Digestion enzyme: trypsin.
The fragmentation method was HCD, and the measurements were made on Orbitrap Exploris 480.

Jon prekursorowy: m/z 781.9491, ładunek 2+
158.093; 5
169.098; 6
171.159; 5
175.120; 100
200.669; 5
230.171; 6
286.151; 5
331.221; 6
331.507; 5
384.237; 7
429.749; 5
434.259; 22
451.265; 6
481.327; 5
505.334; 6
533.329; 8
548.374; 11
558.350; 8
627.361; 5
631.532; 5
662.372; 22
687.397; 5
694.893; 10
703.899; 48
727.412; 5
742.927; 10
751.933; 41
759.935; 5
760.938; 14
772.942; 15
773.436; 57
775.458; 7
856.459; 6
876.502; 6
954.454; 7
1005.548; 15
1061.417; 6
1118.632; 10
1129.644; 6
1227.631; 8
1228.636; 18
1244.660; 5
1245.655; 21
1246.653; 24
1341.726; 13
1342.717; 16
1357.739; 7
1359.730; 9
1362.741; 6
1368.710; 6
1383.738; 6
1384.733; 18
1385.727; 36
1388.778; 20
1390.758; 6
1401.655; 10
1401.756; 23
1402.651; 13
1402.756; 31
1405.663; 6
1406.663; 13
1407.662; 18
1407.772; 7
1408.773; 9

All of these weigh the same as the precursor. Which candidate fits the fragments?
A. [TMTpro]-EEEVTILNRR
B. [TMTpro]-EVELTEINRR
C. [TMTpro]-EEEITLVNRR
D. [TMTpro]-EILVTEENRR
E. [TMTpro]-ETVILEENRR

[TMTpro]-EVELTEINRR, option B. The b and y ion matches total 9 for A, 15 for B, 7 for C, 7 for D and 7 for E.

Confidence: 99%
Interpreted peaks:
m/z 175.120: y1
m/z 331.221: y2
m/z 558.350: y4
m/z 687.397: y5
m/z 451.265: y7++
m/z 1129.644: y9
m/z 434.259: b1
m/z 533.329: b2
m/z 662.372: b3
m/z 775.458: b4
m/z 876.502: b5
m/z 1005.548: b6
m/z 1118.632: b7
m/z 1388.778: b9
m/z 694.893: b9++
m/z 158.093: y1-NH3
m/z 505.334: a2
m/z 772.942: prec-H2O++
m/z 773.436: prec-NH3++
m/z 384.237: internal-INR